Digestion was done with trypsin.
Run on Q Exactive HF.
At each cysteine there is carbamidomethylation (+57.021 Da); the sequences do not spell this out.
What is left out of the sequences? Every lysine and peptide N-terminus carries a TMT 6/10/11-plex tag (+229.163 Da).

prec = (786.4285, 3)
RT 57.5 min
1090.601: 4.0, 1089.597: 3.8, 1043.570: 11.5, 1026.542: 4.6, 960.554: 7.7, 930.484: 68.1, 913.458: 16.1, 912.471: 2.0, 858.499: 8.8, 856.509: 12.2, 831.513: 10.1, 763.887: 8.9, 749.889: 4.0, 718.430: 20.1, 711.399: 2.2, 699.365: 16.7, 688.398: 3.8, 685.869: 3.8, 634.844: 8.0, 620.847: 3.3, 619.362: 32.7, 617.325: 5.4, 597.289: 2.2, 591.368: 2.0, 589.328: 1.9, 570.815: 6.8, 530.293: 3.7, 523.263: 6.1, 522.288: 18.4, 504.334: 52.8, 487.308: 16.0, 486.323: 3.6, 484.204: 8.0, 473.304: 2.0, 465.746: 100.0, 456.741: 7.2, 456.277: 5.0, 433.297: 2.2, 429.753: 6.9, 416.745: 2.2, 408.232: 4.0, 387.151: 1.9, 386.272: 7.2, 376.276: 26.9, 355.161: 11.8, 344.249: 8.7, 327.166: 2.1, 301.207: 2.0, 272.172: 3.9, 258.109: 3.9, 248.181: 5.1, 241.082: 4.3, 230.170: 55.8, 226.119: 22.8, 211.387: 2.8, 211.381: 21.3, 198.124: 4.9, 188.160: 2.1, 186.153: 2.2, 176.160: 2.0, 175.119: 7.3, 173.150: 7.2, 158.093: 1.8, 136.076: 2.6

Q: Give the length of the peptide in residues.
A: The peptide is 17 residues long.

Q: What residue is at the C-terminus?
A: Lysine, written K.

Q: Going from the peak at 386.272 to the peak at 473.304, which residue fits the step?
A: The spacing comes out at 87.032. That corresponds to serine (S), residue mass 87.032.

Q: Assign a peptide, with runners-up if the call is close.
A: RSPSASDLPQEELVDQK
Reliability: 99%

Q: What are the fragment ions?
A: internal PQ-CO at 198.124, internal PQ at 226.119, cleaved tag at 230.170, internal QE at 258.109, internal PQE at 355.161, y1 at 376.276, b1 at 386.272, internal QEE at 387.151, b6^2 at 408.232, b2-NH3 at 456.277, b7-H2O^2 at 456.741, b7^2 at 465.746, b2 at 473.304, internal PQEE at 484.204, y2-H2O at 486.323, y2-NH3 at 487.308, y2 at 504.334, b8^2 at 522.288, b9^2 at 570.815, internal PQEEL at 597.289, y3 at 619.362, b10^2 at 634.844, b11^2 at 699.365, b5-NH3 at 711.399, y4 at 718.430, b12^2 at 763.887, y5 at 831.513, b7-H2O at 912.471, b7-NH3 at 913.458, b7 at 930.484, y6 at 960.554, b8-NH3 at 1026.542, b8 at 1043.570, y7 at 1089.597, y7 iso1 at 1090.601

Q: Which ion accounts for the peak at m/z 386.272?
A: The peak at m/z 386.272 is the ion b1, which here means the first residue (R), charge 1+.